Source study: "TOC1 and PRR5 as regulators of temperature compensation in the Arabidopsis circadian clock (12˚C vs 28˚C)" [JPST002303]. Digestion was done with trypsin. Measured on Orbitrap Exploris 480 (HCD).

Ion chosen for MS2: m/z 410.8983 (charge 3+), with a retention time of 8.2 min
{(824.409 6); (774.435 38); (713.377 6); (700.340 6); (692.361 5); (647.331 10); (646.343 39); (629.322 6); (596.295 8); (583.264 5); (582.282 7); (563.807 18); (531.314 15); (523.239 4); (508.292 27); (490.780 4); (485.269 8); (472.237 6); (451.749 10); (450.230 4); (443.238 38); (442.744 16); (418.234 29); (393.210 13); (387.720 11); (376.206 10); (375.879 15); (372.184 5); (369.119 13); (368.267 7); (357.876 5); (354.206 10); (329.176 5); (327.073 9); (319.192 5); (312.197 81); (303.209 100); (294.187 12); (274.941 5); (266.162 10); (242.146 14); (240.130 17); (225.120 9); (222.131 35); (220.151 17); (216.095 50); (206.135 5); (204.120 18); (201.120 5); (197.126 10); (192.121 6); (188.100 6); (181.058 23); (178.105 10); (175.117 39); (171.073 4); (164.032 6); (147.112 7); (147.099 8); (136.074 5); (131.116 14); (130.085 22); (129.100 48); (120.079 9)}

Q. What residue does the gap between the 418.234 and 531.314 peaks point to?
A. Gap 113.080: leucine or isoleucine (L/I), residue mass 113.084.

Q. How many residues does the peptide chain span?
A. A total of 10 residues.

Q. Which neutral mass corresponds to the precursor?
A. 1229.673 Da, obtained as 3 × (m/z − 1.00728).

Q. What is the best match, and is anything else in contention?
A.
  SQLQKDIDKR (confident)

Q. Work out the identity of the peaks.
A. 303.209 y2+, 216.095 b2+, 646.343 y5+, 175.117 y1+, 443.238 y7-NH3++, 774.435 y6+, 418.234 y3+, 508.292 y8++, 563.807 y9-NH3++, 442.744 y7-H2O++, 531.314 y4+, 242.146 int QL, 387.720 y6++, 451.749 y7++, 266.162 y4++, 472.237 int KDID, 188.100 a2+, 629.322 y5-NH3+, 329.176 b3+, 372.184 int QKD

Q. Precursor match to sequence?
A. Against the calculated m/z of 410.8982, the error is +0.2 ppm.